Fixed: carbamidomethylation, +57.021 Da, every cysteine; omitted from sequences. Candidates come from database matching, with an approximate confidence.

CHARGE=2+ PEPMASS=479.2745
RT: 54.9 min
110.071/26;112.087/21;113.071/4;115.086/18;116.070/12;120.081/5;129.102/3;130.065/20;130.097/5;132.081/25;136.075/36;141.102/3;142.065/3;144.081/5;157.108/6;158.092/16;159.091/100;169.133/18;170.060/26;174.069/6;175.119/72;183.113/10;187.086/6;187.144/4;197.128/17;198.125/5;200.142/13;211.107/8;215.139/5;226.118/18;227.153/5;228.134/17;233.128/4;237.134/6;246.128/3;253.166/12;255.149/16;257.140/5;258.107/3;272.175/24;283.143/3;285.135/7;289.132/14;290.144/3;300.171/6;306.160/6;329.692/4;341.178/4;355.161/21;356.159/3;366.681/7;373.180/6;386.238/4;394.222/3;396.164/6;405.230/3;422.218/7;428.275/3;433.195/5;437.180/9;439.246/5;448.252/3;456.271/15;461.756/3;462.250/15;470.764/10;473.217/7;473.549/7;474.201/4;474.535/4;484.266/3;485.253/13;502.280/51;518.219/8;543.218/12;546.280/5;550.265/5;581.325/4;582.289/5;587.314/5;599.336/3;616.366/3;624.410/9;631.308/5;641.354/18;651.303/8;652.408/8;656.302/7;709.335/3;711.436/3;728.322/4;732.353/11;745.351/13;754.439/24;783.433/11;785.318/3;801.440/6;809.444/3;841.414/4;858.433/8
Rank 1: WLRPVMR
Confidence in the match: 99%
Mods: none; Error: -3.5 ppm; Explained intensity: 40%; Cleavages seen: 6 of 6; Source protein: SWI/SNF complex subunit SMARCC1 (SMARCC1, Q92922); Residues: 218-224; Species: Homo sapiens; Measured neutral mass: 956.534 Da; Cleavage: one end was not made by the enzyme
Peak labels:
112.087 imm R-NH3
157.108 y1-H2O
158.092 y1-NH3
159.091 imm W
175.119 y1
272.175 a2
289.132 y2-NH3
300.171 b2
306.160 y2
329.692 y5++
386.238 y6++
405.230 y3
428.275 a3
439.246 b3-NH3
456.271 b3
470.764 prec-NH3++
484.266 y4-H2O
485.253 y4-NH3
502.280 y4
641.354 y5-NH3
754.439 y6-NH3
783.433 b6

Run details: Sample species: Homo sapiens. Recorded for this sample: strain: Expi293F; material: purified recombinant PBAF complex bound to acetylated nucleosome; treatment: DSS cross-linking with ADP-BeF3. Protein cleavage by trypsin. Instrument: Q Exactive (fragmentation by HCD).